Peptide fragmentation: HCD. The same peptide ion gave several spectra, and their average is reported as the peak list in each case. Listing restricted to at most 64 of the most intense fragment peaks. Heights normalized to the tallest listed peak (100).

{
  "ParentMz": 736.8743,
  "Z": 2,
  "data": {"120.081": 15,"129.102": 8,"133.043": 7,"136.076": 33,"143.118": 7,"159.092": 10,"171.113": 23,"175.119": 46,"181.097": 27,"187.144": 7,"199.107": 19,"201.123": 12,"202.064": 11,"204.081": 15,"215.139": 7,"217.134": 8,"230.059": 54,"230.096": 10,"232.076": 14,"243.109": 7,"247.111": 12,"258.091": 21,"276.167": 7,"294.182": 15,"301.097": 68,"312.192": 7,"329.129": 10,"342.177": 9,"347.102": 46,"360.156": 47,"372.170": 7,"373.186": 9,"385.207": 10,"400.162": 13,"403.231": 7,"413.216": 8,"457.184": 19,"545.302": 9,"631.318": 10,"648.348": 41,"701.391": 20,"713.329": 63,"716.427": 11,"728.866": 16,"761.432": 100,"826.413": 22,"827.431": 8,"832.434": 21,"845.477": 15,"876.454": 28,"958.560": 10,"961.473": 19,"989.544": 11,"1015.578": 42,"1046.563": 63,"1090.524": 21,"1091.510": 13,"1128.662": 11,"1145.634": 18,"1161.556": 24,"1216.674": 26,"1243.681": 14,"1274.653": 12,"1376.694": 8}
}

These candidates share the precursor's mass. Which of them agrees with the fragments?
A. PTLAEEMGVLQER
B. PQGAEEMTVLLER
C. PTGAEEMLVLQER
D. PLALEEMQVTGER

The answer is A.

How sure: confident, 99%
Fragment matches: 171.113 is a2, 175.119 is y1, 181.097 is b2-H2O, 199.107 is b2, 294.182 is b3-H2O, 312.192 is b3, 545.302 is y4, 701.391 is y6, 832.434 is y7, 961.473 is y8, 1090.524 is y9, 1091.510 is y9 isotope, 1161.556 is y10, 1274.653 is y11